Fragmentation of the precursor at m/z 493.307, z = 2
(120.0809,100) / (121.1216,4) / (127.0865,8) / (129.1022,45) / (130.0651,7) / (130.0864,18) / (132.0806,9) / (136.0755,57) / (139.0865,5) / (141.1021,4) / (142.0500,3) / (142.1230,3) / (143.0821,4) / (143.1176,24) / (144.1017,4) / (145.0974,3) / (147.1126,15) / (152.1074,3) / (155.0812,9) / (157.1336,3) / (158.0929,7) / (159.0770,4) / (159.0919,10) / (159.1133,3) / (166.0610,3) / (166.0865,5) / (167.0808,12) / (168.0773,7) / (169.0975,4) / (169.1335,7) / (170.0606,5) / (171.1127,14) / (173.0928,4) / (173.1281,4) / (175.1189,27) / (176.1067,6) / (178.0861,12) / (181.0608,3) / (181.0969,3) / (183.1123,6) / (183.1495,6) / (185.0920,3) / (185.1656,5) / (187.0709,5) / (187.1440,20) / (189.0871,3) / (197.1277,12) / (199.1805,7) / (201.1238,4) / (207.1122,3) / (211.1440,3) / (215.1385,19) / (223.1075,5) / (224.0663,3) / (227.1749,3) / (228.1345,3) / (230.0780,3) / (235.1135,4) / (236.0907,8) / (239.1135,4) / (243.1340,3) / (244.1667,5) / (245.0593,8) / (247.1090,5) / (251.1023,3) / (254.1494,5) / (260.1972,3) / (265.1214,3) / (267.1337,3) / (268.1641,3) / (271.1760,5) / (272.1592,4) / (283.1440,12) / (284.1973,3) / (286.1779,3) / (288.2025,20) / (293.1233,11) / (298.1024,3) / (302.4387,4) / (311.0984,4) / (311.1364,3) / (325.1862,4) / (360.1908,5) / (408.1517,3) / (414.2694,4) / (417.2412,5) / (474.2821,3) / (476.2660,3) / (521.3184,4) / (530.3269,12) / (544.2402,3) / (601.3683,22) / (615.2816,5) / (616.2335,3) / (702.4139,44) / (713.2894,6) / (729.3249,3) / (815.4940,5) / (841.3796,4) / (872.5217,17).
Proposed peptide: LGITALELR
ID confidence: 99%
Molecular formula: C44H80N12O13 | Monoisotopic mass: 984.5968 Da | Explained intensity: 26% | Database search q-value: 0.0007 | Protein match: DNA ligase 4 (Lig4, Q8BTF7) | Location: 838-846 | Species: Mus musculus | Stretches of unproven order: none
Ions assigned: y_1 = 175.12, y_2 = 288.20, y_3 = 417.24, y_4 = 530.33, y_5 = 601.37, y_6 = 702.41, y_7 = 815.49, y_8 = 872.52, b_2 = 171.11, b_3 = 284.20, y_1-NH3 = 158.09, y_2-NH3 = 271.18, a_2 = 143.12, int. GIT-H2O = 254.15, int. ITA-H2O = 268.16, int. GIT = 272.16, int. ITA = 286.18

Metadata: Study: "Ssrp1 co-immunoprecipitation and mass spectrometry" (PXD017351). Sample source (organism): Mus musculus. Conditions of this sample: strain: E14 embryonic stem cells; material: cells; treatment: control: 3HA tag only (empty pCAG-3HA); extract: anti-HA immunoprecipitation. The digestion used trypsin. Mass spectrometer: Q Exactive. Fragmentation method: HCD.